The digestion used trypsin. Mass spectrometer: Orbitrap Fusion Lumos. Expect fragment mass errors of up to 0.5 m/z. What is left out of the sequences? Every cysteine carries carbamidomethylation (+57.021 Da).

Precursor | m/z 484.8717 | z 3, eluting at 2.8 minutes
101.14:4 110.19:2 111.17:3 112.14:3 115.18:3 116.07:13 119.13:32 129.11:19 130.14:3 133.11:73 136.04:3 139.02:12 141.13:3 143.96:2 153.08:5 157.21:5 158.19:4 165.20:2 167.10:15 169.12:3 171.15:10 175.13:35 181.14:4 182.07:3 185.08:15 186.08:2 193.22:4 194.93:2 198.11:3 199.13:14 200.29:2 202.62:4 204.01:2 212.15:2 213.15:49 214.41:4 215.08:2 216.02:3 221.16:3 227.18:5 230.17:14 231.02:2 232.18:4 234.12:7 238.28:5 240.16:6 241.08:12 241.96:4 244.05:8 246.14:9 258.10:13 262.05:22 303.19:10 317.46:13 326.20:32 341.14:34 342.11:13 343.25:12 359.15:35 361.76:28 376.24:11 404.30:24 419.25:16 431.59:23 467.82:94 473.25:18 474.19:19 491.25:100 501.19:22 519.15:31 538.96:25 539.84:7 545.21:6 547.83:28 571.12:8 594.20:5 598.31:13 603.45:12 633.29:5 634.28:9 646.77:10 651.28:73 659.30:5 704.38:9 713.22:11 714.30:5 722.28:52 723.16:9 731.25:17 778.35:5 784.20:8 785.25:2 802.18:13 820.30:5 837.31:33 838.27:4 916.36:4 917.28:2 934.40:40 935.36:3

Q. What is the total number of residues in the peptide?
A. 12 residues long.

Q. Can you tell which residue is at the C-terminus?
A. That is arginine (R).

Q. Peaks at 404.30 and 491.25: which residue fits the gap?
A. The gap amounts to 86.95; the matching residue is serine (S) at residue mass 87.03.

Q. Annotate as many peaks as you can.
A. 175.13 y(1), 303.19 y(2), 404.30 y(3), 491.25 y(4), 246.14 y(4) 2+, 651.28 y(5), 326.20 y(5) 2+, 722.28 y(6), 361.76 y(6) 2+, 837.31 y(7), 419.25 y(7) 2+, 934.40 y(8), 467.82 y(8) 2+, 547.83 y(9) 2+, 598.31 y(10) 2+, 646.77 y(11) 2+, 431.59 y(11) 3+, 258.10 b(2), 359.15 b(3), 519.15 b(4), 731.25 b(6), 802.18 b(7), 633.29 y(5)-H2O, 634.28 y(5)-NH3, 341.14 b(3)-H2O, 501.19 b(4)-H2O, 713.22 b(6)-H2O, 784.20 b(7)-H2O, 133.11 a(1), 230.17 a(2), 714.30 b(6)-H2O M+1, 723.16 y(6) M+1, 785.25 b(7)-H2O M+1, 838.27 y(7) M+1, 935.36 y(8) M+1

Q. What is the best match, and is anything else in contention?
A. CPTCPDACSTKR
Confidence: almost certain, 99%

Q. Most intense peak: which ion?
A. Ion: y(4). m/z: 491.25. Corresponds to the last 4 residues (STKR), charge 1+.

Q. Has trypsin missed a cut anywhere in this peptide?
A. After K11; 1 in total.